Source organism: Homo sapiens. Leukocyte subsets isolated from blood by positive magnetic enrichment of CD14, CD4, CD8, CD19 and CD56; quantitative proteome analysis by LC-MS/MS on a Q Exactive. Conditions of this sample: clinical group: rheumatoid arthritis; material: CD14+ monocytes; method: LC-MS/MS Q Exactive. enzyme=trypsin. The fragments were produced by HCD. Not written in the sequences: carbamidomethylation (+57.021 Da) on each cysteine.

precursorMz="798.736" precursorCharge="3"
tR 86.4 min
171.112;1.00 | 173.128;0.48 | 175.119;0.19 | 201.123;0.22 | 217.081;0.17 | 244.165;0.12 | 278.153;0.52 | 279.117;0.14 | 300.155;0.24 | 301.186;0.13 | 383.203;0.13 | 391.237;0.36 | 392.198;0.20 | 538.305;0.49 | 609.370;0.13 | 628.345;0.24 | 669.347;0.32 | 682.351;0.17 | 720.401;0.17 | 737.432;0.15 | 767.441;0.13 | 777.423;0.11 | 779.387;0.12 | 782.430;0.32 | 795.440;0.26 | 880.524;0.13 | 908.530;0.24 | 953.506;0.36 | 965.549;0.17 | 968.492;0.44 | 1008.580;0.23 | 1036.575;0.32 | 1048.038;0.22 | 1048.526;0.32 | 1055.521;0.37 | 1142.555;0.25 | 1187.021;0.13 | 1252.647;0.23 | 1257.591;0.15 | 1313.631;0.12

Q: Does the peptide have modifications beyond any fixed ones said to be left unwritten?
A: No modification to report.

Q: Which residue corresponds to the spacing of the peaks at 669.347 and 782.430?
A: The observed gap, 113.083, agrees with the residue mass of leucine or isoleucine (L/I), 113.084.

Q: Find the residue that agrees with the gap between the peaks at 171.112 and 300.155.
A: With a residue mass of 129.043, glutamate (E) matches the gap of 129.043.

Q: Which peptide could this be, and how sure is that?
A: GLEPERIIGATDSSGELMFLMK
Assignment confidence: 99%
Alternative assignments: none

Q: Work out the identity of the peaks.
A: b2 (171.11); y2 (278.15); y4 (538.31); y8 (968.49); y9 (1055.52); y3 (391.24); y6 (782.43); y5 (669.35); b10 (1036.58); b7 (795.44); y10 (1142.56); b3 (300.16); b12 (1252.65); a10 (1008.58); y19++ (1048.04); int LMF (392.20); b9 (965.55); int TD (217.08); b6 (682.35); y11 (1257.59); int MF (279.12); a7 (767.44); y6-NH3++ (383.20); int PERII (609.37); b7-H2O (777.42)

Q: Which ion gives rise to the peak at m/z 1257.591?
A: m/z 1257.591 is labelled y11, which refers to the last 11 residues (DSSGELMFLMK), charge 1+.

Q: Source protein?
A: Chromobox protein homolog 1 (CBX1, P83916), residues 116 to 137.

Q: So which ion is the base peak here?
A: Ion b2 is the peak at m/z 171.112: the first 2 residues (GL), charge 1+.